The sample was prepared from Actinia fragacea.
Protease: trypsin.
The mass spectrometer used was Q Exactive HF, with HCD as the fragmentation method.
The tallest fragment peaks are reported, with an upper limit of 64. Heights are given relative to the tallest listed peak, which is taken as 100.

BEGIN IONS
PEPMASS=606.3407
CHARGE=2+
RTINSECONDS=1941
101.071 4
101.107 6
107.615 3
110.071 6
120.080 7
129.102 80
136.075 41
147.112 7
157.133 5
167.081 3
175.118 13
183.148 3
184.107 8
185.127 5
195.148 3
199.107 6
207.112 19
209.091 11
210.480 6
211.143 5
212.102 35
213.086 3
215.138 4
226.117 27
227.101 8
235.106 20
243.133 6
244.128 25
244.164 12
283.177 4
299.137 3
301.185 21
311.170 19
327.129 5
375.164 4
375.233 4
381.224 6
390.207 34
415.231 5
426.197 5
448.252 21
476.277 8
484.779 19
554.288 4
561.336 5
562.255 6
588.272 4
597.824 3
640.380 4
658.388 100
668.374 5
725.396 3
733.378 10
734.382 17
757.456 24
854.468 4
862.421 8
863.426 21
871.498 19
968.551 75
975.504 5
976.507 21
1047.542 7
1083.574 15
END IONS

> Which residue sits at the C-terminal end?
Lysine [K].

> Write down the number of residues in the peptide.
Length: 11 residues.

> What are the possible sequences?
KDPNVPLFGPK
Confidence: confident, 99%
Close rivals: none found

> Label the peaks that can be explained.
a1: 101.107
imm F: 120.080
y1-18: 129.102
y1: 147.112
internal PL-28: 183.148
internal PN-28: 184.107
internal PL: 211.143
internal PN: 212.102
internal DP: 213.086
b2-18: 226.117
b2-17: 227.101
b2: 244.128
y2: 244.164
y3-18: 283.177
y3: 301.185
internal PNV: 311.170
internal DPN: 327.129
internal PLFG: 415.231
internal DPNV: 426.197
y4: 448.252
y9^2: 484.779
b5: 554.288
y5: 561.336
p-17^2: 597.824
y6: 658.388
internal PNVPLF: 668.374
y7: 757.456
y8-17: 854.468
y8: 871.498
y9: 968.551
y10: 1083.574
Looks chimeric with: YALEQETLSR, charge 2, m/z 605.31; its peaks: y1 175.118, b2 235.106, y3 375.233, y4 476.277, y6 733.378, y7 862.421, y8 975.504